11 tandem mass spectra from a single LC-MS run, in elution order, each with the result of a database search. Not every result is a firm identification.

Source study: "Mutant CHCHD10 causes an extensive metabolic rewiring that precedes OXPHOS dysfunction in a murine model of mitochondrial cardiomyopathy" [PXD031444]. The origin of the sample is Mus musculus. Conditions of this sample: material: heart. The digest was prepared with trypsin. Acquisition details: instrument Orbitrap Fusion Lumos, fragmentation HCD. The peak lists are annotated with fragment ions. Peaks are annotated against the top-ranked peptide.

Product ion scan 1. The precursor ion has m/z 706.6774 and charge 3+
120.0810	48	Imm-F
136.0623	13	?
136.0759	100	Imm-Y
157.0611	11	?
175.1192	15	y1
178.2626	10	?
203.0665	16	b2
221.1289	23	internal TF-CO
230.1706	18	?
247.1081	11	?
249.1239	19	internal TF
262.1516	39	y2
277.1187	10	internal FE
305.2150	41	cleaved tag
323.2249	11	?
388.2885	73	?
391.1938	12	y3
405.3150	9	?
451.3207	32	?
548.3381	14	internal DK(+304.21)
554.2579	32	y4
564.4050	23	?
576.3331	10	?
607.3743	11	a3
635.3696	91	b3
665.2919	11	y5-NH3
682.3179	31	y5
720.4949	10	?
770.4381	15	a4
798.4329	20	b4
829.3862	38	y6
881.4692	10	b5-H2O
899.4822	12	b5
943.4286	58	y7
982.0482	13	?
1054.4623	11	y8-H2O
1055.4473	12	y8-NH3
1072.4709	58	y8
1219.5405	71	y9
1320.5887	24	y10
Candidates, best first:
- SDK(+304.21)YTFENFQYESR (99%)

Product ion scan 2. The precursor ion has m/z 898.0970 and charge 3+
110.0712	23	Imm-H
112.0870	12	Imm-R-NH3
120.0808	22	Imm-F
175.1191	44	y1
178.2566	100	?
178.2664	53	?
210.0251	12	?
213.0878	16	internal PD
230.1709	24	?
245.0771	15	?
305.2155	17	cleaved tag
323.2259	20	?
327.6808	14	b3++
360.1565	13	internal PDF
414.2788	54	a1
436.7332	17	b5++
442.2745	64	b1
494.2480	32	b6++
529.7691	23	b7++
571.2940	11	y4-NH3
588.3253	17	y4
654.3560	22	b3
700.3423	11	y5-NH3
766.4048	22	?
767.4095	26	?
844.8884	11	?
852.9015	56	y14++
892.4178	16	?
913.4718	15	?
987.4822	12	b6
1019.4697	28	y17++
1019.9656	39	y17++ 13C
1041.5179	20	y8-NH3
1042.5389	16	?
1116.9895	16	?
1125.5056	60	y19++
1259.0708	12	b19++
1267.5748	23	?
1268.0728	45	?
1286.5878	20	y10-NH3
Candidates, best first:
- (+304.21)-HPDFADAC(+57.02)GLMNNNIEEQRR selected as M+1 (90%)

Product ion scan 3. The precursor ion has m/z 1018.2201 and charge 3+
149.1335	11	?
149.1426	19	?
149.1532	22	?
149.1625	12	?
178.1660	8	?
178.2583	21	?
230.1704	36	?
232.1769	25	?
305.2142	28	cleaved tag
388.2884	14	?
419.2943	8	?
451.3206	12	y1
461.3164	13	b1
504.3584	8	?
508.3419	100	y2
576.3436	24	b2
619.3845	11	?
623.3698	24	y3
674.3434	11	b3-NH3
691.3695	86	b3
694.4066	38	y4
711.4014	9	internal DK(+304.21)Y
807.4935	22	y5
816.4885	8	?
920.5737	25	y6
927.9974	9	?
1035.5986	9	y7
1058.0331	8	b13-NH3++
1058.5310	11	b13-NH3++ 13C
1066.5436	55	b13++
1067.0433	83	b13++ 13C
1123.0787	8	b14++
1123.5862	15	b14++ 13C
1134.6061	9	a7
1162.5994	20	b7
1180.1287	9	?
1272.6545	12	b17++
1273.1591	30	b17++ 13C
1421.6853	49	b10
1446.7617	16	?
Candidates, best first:
- (+304.21)-RDDQTLESGDK(+304.21)YDIIADGK(+304.21) selected as M+1 (99%)

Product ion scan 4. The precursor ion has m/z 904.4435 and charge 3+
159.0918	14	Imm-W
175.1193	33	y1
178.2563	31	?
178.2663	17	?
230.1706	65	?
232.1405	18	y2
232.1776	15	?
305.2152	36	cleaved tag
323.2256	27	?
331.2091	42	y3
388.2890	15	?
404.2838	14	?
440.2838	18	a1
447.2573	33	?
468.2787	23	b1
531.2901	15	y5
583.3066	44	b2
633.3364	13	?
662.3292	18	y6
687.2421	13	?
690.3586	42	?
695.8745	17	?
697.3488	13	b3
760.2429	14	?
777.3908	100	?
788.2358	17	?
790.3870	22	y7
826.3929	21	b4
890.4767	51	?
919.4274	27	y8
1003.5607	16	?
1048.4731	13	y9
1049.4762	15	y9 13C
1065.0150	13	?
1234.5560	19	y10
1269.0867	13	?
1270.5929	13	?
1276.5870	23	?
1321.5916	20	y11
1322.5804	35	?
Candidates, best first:
- (+304.21)-YDNEMK(+304.21)SWEEQMAEVGR selected as M+1 (99%)

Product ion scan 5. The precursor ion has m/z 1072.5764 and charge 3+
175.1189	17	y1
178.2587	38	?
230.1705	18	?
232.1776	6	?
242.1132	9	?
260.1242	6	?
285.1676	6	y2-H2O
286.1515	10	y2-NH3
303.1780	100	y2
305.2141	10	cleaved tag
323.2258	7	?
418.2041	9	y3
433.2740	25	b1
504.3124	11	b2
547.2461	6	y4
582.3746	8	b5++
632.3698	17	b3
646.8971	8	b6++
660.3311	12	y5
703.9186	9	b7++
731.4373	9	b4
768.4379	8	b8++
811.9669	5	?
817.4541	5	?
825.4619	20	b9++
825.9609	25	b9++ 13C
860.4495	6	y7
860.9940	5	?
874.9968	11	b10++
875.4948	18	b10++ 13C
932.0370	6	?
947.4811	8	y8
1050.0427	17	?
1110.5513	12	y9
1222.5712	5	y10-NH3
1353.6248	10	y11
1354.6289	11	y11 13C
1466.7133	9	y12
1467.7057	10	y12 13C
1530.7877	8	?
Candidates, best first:
- (+304.21)-QAQVK(+304.21)ENENVINEYSSILEDQR selected as M+1 (85%)

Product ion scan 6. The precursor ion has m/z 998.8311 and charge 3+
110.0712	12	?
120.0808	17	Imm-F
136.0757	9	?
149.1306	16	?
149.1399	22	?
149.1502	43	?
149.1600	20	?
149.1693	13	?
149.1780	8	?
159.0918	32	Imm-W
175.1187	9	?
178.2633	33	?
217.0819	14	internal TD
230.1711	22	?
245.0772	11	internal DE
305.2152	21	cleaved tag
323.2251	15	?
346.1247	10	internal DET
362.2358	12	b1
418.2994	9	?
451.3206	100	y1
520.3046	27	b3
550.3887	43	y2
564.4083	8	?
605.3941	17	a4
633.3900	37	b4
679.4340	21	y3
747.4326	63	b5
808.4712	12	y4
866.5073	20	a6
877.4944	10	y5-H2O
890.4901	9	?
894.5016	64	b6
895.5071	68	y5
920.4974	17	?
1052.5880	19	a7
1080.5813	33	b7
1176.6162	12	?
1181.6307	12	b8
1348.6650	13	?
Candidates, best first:
- (+304.21)-GTGINFWTNDEDETDVSEEVK(+304.21) selected as M+1 (85%)

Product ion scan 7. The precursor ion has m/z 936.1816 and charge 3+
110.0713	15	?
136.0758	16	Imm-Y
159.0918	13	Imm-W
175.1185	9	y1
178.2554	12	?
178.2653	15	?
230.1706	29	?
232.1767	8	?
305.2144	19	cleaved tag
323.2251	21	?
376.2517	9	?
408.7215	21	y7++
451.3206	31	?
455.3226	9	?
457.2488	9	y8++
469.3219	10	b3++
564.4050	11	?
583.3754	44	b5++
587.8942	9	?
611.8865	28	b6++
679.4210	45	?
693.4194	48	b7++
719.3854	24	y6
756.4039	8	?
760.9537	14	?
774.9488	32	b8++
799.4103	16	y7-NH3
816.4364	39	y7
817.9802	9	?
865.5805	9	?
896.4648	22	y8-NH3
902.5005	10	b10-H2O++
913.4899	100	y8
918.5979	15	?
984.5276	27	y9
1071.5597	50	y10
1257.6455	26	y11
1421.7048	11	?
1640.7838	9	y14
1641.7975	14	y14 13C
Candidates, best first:
- (+304.21)-K(+304.21)SLLDGYYWSAPPPYLGNR selected as M+1 (99%)

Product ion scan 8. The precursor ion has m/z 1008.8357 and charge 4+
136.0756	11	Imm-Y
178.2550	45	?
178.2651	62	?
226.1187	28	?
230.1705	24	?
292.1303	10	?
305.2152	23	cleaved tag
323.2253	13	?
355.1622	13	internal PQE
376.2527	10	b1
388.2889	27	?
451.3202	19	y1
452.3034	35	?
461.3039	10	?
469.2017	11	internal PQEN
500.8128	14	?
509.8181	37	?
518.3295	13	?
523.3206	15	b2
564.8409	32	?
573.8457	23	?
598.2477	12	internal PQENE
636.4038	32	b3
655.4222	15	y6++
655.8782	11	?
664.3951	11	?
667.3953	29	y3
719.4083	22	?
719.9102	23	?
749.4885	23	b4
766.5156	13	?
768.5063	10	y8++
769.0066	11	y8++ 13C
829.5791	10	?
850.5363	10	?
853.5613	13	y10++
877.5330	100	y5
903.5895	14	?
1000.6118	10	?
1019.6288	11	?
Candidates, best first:
- (+304.21)-AFLLM(+15.99)VSQYQQPQENEVAVLLK(+304.21)PISEK(+304.21) selected as M+1 (75%)
- (+304.21)-AFLLM(+15.99)VSQYQQPQEN(+0.98)EVAVLLK(+304.21)PISEK(+304.21) (5%)
The 1 Da shift has two readings: isotope or deamidation.

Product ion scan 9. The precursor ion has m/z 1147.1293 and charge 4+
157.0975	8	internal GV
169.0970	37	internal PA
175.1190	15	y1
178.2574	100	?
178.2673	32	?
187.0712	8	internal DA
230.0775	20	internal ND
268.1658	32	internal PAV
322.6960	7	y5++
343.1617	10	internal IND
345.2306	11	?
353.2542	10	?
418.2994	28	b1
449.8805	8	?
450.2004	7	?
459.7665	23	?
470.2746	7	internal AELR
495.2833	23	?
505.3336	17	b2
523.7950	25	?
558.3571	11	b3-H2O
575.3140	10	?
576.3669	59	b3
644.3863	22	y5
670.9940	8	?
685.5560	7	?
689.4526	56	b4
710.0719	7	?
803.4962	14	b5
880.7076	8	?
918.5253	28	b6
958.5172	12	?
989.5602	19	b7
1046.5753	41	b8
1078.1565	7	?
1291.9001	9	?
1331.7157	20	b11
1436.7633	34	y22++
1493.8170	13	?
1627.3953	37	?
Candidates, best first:
- (+304.21)-ISAINDAGVGEPAVIPNVEIVEK(+304.21)EVAPDFELDAELRR selected as M+2 (55%)
- (+304.21)-ISAINDAGVGEPAVIPN(+0.98)VEIVEK(+304.21)EVAPDFELDAELRR selected as M+1 (35%)
The 1 Da shift has two readings: isotope or deamidation.

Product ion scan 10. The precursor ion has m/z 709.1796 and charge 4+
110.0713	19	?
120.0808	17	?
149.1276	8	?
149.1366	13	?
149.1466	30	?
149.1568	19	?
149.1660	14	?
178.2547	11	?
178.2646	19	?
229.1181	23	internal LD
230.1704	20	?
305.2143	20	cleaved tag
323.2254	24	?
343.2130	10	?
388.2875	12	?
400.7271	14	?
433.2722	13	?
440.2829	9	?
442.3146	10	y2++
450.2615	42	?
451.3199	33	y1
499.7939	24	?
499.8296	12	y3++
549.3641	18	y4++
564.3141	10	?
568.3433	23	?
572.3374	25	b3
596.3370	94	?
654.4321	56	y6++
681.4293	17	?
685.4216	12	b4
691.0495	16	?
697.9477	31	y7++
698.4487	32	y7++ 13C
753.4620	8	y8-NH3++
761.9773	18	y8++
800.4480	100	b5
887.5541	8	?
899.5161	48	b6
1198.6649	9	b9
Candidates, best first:
- (+304.21)-D(-18.01)GLLDVVEALQSPLVDK(+304.21)K(+304.21) (85%)

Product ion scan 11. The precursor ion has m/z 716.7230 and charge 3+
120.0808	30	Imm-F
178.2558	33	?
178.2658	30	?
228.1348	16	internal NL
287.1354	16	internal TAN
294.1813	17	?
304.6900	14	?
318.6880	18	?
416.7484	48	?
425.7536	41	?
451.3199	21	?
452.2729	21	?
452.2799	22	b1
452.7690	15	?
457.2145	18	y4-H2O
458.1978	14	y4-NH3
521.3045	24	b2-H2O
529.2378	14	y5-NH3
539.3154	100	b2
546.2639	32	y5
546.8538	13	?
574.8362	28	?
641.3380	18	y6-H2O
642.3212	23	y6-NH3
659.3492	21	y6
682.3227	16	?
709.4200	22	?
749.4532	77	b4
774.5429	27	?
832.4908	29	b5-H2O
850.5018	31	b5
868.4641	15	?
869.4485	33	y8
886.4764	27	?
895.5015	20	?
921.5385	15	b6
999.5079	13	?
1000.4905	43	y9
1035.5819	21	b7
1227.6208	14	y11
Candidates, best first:
- (+304.21)-FSPLTANLMN(-17.03)LLAENGR (45%)
- (+304.21)-FSPLTANLMNLLAEN(-17.03)GR (25%)
The peaks do not settle the modification site.